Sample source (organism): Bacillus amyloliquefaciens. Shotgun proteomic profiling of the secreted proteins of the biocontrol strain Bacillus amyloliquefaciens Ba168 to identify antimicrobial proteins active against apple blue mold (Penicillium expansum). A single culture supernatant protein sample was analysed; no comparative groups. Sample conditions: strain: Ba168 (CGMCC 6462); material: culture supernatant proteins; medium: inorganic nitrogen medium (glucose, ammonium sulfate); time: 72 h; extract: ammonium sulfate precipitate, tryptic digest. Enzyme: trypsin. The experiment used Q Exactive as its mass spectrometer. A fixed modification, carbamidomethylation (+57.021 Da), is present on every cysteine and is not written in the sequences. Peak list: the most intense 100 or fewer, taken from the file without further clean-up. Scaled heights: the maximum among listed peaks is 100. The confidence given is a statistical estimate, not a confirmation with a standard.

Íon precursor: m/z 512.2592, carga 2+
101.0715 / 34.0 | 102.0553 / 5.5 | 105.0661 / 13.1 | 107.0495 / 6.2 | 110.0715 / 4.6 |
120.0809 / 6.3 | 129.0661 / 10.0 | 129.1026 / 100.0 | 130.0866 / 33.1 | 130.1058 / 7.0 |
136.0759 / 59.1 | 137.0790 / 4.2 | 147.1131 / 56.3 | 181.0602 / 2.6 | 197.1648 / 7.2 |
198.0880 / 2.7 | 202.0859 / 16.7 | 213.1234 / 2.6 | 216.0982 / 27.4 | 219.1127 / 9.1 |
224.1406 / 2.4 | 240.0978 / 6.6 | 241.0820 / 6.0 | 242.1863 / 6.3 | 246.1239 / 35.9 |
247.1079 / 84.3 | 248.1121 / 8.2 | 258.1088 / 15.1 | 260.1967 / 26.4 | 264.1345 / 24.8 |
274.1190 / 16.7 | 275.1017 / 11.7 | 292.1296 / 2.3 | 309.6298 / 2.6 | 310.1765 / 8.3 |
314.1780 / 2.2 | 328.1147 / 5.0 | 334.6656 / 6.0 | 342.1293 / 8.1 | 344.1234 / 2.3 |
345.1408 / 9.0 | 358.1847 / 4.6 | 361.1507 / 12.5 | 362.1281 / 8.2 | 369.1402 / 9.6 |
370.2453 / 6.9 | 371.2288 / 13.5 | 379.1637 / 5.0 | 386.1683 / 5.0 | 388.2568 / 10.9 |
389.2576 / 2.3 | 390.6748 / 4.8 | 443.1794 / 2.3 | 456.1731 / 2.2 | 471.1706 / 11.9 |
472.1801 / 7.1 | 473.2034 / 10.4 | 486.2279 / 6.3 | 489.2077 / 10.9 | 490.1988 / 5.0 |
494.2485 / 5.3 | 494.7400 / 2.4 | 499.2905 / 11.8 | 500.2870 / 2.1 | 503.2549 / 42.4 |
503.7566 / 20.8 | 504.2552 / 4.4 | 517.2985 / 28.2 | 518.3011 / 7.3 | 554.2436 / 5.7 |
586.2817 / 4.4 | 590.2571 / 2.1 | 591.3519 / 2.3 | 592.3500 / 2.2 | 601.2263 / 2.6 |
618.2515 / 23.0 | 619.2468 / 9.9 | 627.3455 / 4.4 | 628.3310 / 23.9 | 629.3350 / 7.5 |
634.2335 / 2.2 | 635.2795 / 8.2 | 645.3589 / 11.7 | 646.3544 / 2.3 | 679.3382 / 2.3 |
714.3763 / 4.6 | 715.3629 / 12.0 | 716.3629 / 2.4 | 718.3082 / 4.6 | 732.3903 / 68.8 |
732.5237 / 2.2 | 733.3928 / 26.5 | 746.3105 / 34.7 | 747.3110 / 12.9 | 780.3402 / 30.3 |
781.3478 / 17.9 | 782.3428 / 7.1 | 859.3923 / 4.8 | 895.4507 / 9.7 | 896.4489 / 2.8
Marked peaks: y1 = 147.1131; y2 = 260.1967; y3 = 388.2568; y4 = 517.2985; y5 = 645.3589; y6 = 732.3903; y7 = 895.4507; b2 = 292.1296; b3 = 379.1637; y1-H2O = 129.1026; y1-NH3 = 130.0866; y2-H2O = 242.1863; y3-H2O = 370.2453; y3-NH3 = 371.2288; y4-H2O = 499.2905; y5-H2O = 627.3455; y5-NH3 = 628.3310; y5-H2O++ = 314.1780; y6-H2O = 714.3763; y6-NH3 = 715.3629; y6-NH3++ = 358.1847; b2-H2O = 274.1190; b2-NH3 = 275.1017; b3-H2O = 361.1507; b4-H2O = 489.2077; b4-NH3 = 490.1988; b5-H2O = 618.2515; b6-H2O = 746.3105; b7-H2O = 859.3923; a1 = 101.0715; a2 = 264.1345; prec-H2O++ = 503.2549; internal SQ-H2O = 198.0880; internal SQ = 216.0982; internal QE-H2O = 240.0978; internal QE = 258.1088; internal SQE = 345.1408; internal QEQ = 386.1683; internal SQEQ = 473.2034; imm E = 102.0553; imm Y = 136.0759; y1-H2O isotope = 130.1058; imm Y isotope = 137.0790; y3 isotope = 389.2576; prec-H2O++ isotope = 503.7566; prec-H2O++ 2nd isotope = 504.2552; y4 isotope = 518.3011; y5-NH3 isotope = 629.3350; y6-NH3 isotope = 716.3629; y6 isotope = 733.3928; b6-H2O isotope = 747.3110; y7 isotope = 896.4489
Ranked matches:
#1 QYSQEQLK 99%
Modifications: none
Formula: C44H70N12O16
Calculated mass: 1022.5033 Da
Intensity explained: 68%
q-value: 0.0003
Protein: Probable DNA-directed RNA polymerase subunit delta (rpoE, A0AAP7N7B6)
Residues: 5-12
Observed mass: 1022.504 Da